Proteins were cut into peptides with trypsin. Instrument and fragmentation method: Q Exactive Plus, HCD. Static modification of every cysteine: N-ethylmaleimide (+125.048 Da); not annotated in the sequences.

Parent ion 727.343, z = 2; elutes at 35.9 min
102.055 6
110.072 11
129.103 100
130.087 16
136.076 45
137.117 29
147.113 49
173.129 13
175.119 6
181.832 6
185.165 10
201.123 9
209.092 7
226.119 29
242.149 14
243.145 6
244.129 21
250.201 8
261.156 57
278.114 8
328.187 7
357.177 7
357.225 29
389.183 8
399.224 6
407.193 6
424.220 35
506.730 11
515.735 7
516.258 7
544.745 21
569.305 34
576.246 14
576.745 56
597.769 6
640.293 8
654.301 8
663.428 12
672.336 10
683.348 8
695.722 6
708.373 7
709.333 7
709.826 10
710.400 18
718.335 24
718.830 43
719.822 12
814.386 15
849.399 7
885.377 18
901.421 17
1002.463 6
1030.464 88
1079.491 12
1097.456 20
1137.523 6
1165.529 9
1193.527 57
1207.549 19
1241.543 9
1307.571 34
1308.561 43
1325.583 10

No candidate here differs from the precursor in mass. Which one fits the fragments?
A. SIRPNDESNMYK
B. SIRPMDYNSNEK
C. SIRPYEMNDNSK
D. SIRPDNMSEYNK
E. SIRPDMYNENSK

D, namely SIRPDNMSEYNK. Matched b and y ions by option: 6 for A, 5 for B, 5 for C, 16 for D and 7 for E.

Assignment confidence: secure
Fragment ions: 102.055 (imm E), 129.103 (y1-H2O), 130.087 (y1-NH3), 136.076 (imm Y), 147.113 (y1), 173.129 (a2), 201.123 (b2), 243.145 (y2-H2O), 244.129 (y2-NH3), 261.156 (y2), 278.114 (int. YN), 357.225 (b3), 407.193 (y3-NH3), 424.220 (y3), 506.730 (b9-H2O++), 515.735 (b9++), 569.305 (b5), 640.293 (y5), 683.348 (b6), 718.335 (parent-H2O++), 718.830 (parent-NH3++), 814.386 (b7), 885.377 (y7), 901.421 (b8), 1002.463 (a9), 1030.464 (b9), 1097.456 (y9), 1165.529 (a10), 1193.527 (b10), 1307.571 (b11)